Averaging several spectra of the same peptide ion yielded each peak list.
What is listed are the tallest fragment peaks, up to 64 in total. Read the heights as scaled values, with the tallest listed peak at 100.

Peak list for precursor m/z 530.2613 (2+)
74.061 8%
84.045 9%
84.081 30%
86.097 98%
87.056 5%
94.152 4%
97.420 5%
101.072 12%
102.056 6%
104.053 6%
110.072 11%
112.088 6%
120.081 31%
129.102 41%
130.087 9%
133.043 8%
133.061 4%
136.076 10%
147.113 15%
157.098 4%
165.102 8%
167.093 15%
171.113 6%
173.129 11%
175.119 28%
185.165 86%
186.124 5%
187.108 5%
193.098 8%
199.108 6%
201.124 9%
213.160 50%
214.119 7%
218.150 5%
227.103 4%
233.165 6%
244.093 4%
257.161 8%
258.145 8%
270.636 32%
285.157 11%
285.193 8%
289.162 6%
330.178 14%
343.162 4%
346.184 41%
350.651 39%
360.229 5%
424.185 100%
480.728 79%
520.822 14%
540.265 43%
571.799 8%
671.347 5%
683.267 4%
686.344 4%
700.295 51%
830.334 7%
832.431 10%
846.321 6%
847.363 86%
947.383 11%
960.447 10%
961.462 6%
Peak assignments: immonium L/I = 86.097, immonium H = 110.072, immonium R-NH3 = 112.088, immonium F = 120.081, immonium C(cam) = 133.043, a2 = 185.165, b2 = 213.160, y6^2+ = 270.636, y3 = 289.162, y4 = 346.184, y7^2+ = 350.651, b3 = 360.229, y8^2+ = 424.185, y9^2+ = 480.728, y6 = 540.265, y7-NH3 = 683.267, y7 = 700.295, y8-NH3 = 830.334, y8 = 847.363, y9 = 960.447, y9 M+1 = 961.462
ID: VLFC[Carbamidomethyl]HGGGRG
Assignment confidence: very strong, 99%
Runners-up: none
Modified residues: carbamidomethylation on C4 | Calculated monoisotopic mass: 1058.5080 Da | Protein match: Phosphoserine aminotransferase (serC, P23721) | Location: 69-78

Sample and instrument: The sample material stems from Escherichia coli. The peptide ions were fragmented by HCD.